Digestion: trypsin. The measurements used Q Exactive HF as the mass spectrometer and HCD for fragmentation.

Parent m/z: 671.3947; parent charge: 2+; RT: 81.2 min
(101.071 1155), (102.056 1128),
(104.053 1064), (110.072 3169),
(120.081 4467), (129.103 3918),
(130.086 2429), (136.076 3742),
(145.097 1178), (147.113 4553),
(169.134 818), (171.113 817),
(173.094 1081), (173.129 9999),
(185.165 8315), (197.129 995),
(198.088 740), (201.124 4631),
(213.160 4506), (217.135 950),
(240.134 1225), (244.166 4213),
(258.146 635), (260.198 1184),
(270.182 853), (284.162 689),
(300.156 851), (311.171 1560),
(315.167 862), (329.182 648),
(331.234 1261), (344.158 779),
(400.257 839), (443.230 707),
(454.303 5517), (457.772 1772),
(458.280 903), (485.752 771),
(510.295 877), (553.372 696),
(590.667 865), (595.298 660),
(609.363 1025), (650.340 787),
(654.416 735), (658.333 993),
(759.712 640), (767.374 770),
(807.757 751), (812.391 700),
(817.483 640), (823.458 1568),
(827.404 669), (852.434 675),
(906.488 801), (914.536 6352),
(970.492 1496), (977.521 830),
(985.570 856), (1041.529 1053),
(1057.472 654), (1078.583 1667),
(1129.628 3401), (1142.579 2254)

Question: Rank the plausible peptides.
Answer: VLGSAPYTVPLPK (confidence 99%)

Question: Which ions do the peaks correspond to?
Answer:
129.10,y1-H2O
130.09,y1-NH3
136.08,immonium Y
147.11,y1
169.13,int(VP-CO)
171.11,int(LG)
173.13,int(TV-CO)
185.17,a2
197.13,int(VP)
201.12,int(TV)
213.16,b2
240.13,int(LGS-H2O)
244.17,y2
258.15,int(LGS)
270.18,b3
329.18,int(LGSA)
454.30,y4
457.77,y8++
553.37,y5
654.42,y6
817.48,y7
914.54,y8
985.57,y9
1129.63,y11

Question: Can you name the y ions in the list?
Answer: y1, y2, y4, y5, y6, y7, y8, y9 and y11.

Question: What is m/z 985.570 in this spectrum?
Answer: The annotation at m/z 985.570 is y9, which stands for the last 9 residues (APYTVPLPK), charge 1+.